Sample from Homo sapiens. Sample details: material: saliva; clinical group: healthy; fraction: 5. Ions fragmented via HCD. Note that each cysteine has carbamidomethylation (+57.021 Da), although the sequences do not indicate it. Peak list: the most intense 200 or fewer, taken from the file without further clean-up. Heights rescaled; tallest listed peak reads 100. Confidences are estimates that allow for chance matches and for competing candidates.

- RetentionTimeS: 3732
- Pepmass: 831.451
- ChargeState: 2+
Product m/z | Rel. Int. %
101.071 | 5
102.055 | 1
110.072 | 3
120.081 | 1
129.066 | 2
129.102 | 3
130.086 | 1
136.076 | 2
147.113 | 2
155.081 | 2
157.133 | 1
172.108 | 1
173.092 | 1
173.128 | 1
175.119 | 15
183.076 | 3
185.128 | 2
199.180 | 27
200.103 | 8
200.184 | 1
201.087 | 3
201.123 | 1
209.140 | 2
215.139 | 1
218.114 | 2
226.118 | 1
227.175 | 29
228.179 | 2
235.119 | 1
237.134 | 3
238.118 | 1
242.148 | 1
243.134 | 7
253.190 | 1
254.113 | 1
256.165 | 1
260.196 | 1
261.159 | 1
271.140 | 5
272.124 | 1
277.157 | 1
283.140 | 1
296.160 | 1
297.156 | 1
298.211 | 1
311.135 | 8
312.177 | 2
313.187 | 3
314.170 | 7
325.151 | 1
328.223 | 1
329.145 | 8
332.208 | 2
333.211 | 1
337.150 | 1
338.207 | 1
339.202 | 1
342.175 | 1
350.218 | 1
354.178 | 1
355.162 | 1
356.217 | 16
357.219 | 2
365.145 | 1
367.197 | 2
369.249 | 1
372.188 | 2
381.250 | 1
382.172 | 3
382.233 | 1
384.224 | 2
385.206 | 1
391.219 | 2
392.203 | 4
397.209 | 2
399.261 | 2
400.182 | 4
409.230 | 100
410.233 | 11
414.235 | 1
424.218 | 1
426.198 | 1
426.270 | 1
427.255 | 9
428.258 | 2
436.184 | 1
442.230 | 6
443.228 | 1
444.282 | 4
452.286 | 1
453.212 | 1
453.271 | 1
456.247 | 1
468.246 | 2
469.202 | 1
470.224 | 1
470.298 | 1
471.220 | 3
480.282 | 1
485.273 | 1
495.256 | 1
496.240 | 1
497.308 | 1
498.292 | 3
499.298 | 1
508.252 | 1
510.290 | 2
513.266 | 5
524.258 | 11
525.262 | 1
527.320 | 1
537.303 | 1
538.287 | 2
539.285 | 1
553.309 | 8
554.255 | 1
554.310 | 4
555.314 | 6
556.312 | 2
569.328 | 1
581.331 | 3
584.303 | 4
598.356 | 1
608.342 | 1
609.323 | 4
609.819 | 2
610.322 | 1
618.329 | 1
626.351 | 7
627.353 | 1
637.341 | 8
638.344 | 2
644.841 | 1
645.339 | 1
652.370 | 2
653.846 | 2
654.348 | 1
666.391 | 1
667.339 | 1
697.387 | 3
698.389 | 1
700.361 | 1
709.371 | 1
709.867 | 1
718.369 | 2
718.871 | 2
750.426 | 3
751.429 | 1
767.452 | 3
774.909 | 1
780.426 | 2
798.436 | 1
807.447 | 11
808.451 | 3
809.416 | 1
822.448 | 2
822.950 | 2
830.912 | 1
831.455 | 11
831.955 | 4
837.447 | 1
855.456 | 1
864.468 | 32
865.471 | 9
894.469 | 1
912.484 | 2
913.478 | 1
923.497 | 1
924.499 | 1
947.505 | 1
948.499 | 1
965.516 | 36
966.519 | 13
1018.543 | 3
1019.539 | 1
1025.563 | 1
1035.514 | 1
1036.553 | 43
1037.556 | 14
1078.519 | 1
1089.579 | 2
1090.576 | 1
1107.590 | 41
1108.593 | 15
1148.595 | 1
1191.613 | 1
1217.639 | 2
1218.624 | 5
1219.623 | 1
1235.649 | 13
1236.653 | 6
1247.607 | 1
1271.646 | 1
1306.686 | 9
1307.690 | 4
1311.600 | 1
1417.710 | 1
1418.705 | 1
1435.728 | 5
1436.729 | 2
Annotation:
m/z 175.119: y1
m/z 312.177: y2
m/z 409.230: y3
m/z 524.258: y4
m/z 637.341: y5
m/z 750.426: y6
m/z 807.447: y7
m/z 864.468: y8
m/z 965.516: y9
m/z 1036.553: y10
m/z 1107.590: y11
m/z 1235.649: y12
m/z 618.329: y12++
m/z 1306.686: y13
m/z 653.846: y13++
m/z 1435.728: y14
m/z 718.369: y14++
m/z 774.909: y15++
m/z 227.175: b2
m/z 356.217: b3
m/z 427.255: b4
m/z 555.314: b5
m/z 626.351: b6
m/z 697.387: b7
m/z 798.436: b8
m/z 855.456: b9
m/z 912.484: b10
m/z 1025.563: b11
m/z 391.219: y3-H2O
m/z 392.203: y3-NH3
m/z 947.505: y9-H2O
m/z 1018.543: y10-H2O
m/z 1089.579: y11-H2O
m/z 1217.639: y12-H2O
m/z 1218.624: y12-NH3
m/z 644.841: y13-H2O++
m/z 1417.710: y14-H2O
m/z 1418.705: y14-NH3
m/z 338.207: b3-H2O
m/z 537.303: b5-H2O
m/z 538.287: b5-NH3
m/z 608.342: b6-H2O
m/z 609.323: b6-NH3
m/z 780.426: b8-H2O
m/z 837.447: b9-H2O
m/z 894.469: b10-H2O
m/z 199.180: a2
m/z 328.223: a3
m/z 399.261: a4
m/z 527.320: a5
m/z 598.356: a6
m/z 822.448: parent-H2O++
m/z 831.455: parent++
m/z 155.081: int. AT-H2O
m/z 172.108: int. AQ-CO
m/z 173.092: int. AT
m/z 183.076: int. EA-H2O
m/z 200.103: int. AQ
m/z 201.087: int. EA
m/z 215.139: int. LE-CO
m/z 235.119: int. PH
m/z 243.134: int. LE
m/z 271.140: int. AQA
m/z 296.160: int. LEA-H2O
m/z 311.135: int. EAQ-H2O
m/z 314.170: int. LEA
m/z 329.145: int. EAQ
m/z 342.175: int. AQAA
m/z 372.188: int. QAAT
m/z 400.182: int. EAQA
m/z 442.230: int. LEAQ
m/z 101.071: immonium Q
m/z 102.055: immonium E
m/z 110.072: immonium H
m/z 200.184: a2 iso1
m/z 228.179: b2 iso1
m/z 357.219: b3 iso1
m/z 410.233: y3 iso1
m/z 428.258: b4 iso1
m/z 525.262: y4 iso1
m/z 556.312: b5 iso1
m/z 610.322: b6-NH3 iso1
m/z 627.353: b6 iso1
m/z 638.344: y5 iso1
m/z 645.339: y13-H2O++ iso1
m/z 654.348: y13++ iso1
m/z 698.389: b7 iso1
m/z 718.871: y14++ iso1
m/z 751.429: y6 iso1
m/z 808.451: y7 iso1
m/z 822.950: parent-H2O++ iso1
m/z 831.955: parent++ iso1
m/z 865.471: y8 iso1
m/z 966.519: y9 iso1
m/z 1019.539: y10-H2O iso1
m/z 1037.556: y10 iso1
m/z 1090.576: y11-H2O iso1
m/z 1108.593: y11 iso1
m/z 1219.623: y12-NH3 iso1
m/z 1236.653: y12 iso1
m/z 1307.690: y13 iso1
m/z 1436.729: y14 iso1
Leading candidate: LLEAQAATGGIIDPHR
Posterior probability: 0.99
Matched intensity: 82%
Cleavages seen: 15 of 15
From protein: Desmoplakin (DSP, P15924)
Protein positions: 2048-2063
Protein's organism: Homo sapiens
Measured neutral mass: 1660.887 Da
Order not fixed by the main ion series: none